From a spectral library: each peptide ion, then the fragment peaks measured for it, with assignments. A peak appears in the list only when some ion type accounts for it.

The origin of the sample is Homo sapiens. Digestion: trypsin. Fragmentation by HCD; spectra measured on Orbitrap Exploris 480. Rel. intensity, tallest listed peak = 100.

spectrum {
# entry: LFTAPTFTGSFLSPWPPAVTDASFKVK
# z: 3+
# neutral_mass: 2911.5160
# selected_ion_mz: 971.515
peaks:
> 120.081 41 [immonium F]
> 129.102 23 [y1-18]
> 147.113 6 [y1]
> 159.092 14 [immonium W]
> 169.098 5 [internal-AP]
> 233.165 43 [a2]
> 246.181 5 [y2]
> 256.144 15 [internal-PW-28]
> 261.160 29 [b2]
> 266.150 5 [internal-PPA]
> 284.139 13 [internal-PW]
> 344.197 26 [b3-18]
> 362.207 17 [b3]
> 365.219 7 [internal-PPAV]
> 415.236 13 [b4-18]
> 447.223 6 [internal-PTFT]
> 581.295 6 [internal-PPAVTD]
> 581.827 12 [y11(2+)]
> 591.277 5 [internal-PTFTGS]
> 621.342 5 [y12-18(2+)]
> 630.353 100 [y12(2+)]
> 679.414 12 [y6]
> 895.484 13 [y8]
> 994.561 8 [y9]
> 1065.587 7 [y10]
> 1162.648 34 [y11]
> 1240.635 9 [y23(2+)]
> 1259.697 82 [y12]
> 1352.678 6 [b13-18]
> 1445.773 7 [y13]
> 1542.830 30 [y14]
> 1629.863 17 [y15]
> 1742.944 4 [y16]
}
Estimated probability: 99%

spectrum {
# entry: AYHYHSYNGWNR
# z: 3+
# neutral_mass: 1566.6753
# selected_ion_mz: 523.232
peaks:
> 136.075 100 [immonium Y]
> 159.092 12 [immonium W]
> 175.119 20 [y1]
> 207.112 35 [a2]
> 225.098 6 [internal-HS]
> 272.135 4 [y2-17]
> 273.134 16 [internal-YH-28]
> 289.161 8 [y2]
> 301.129 38 [internal-YH]
> 336.647 6 [b5(2+)]
> 372.165 11 [b3]
> 380.165 6 [b6(2+)]
> 445.198 4 [y10(3+)]
> 464.194 5 [internal-YHY]
> 475.239 6 [y3]
> 517.232 8 [y8(2+)]
> 532.262 22 [y4]
> 629.280 10 [y5-17]
> 646.304 29 [y5]
> 809.368 12 [y6]
> 896.400 19 [y7]
> 1033.457 17 [y8]
> 1196.520 5 [y9]
}
Estimated probability: 99%